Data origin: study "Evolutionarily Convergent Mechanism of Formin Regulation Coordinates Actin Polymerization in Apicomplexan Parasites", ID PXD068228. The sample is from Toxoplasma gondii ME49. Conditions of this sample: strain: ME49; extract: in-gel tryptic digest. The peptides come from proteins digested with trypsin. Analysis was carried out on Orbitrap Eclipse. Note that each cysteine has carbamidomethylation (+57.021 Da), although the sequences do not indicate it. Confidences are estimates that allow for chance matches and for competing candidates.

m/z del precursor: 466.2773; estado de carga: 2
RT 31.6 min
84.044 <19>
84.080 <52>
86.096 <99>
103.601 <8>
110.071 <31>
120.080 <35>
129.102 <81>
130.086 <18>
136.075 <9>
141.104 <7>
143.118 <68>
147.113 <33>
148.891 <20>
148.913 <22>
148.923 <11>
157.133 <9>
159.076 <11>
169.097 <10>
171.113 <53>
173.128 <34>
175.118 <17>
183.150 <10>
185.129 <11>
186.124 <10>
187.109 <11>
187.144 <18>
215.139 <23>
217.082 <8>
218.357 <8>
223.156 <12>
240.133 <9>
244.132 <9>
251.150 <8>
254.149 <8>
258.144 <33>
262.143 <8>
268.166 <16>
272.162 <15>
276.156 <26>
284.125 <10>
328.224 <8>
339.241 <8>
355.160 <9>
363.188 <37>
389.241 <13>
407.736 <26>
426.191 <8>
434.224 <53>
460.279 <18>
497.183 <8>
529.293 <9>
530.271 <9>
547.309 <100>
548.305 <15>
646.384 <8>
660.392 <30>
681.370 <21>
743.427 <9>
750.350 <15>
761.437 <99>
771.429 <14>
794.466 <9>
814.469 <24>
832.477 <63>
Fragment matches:
ion	m/z
Imm-K-NH3	84.080
Imm-L/I	86.096
y1-H2O	129.102
y1-NH3	130.086
a2	143.118
y1	147.113
int. LA-CO	157.133
b2	171.113
int. LA	185.129
int. TL-CO	187.144
int. TL	215.139
int. TD	217.082
y2-H2O	244.132
b3-H2O	254.149
y2	262.143
b3	272.162
int. TLL	328.224
y3	363.188
y8-H2O^2	407.736
y4	434.224
y5-H2O	529.293
y5	547.309
y6	660.392
y7-H2O	743.427
y7	761.437
y8-H2O	814.469
y8	832.477
Peptide call: VATLLATDK (very strong, 99%)
Modifications: none
Chemical formula: C41H74N10O14
Monoisotopic mass: 930.5386 Da
Bond coverage: 8 of 8
Protein match: Uncharacterized protein (TGME49_232080, S8GK56)
Protein's organism: Toxoplasma gondii
Observed mass: 930.540 Da